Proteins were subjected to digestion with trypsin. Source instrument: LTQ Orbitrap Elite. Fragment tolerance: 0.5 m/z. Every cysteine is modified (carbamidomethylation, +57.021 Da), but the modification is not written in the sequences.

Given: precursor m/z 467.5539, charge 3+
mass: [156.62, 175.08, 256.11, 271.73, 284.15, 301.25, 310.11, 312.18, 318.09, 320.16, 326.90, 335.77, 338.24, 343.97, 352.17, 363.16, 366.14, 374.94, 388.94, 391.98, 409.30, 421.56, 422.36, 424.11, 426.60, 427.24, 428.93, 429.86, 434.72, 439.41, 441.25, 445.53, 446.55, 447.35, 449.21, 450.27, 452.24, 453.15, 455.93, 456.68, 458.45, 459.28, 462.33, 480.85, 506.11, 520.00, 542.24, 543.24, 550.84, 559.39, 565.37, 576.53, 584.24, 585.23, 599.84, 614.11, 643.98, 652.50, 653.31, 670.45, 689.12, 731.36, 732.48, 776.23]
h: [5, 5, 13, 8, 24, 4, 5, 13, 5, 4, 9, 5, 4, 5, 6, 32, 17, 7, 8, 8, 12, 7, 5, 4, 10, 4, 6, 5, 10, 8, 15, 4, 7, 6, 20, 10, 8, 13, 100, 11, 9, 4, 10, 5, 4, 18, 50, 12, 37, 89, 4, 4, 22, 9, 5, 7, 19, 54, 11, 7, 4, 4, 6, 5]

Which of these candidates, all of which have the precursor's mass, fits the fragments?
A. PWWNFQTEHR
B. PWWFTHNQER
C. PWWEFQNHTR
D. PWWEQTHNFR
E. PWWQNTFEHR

A.

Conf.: 99%
Peak assignments: 156.62 y2^2, 175.08 y1, 256.11 a2, 284.15 b2, 312.18 y2, 335.77 y5^2, 366.14 b5^2, 409.30 y6^2, 441.25 y3, 452.24 b3-H2O, 480.85 b7^2, 542.24 y4, 543.24 y4 M+1, 559.39 y8^2, 584.24 b4, 585.23 b4 M+1, 652.50 y9^2, 670.45 y5, 731.36 b5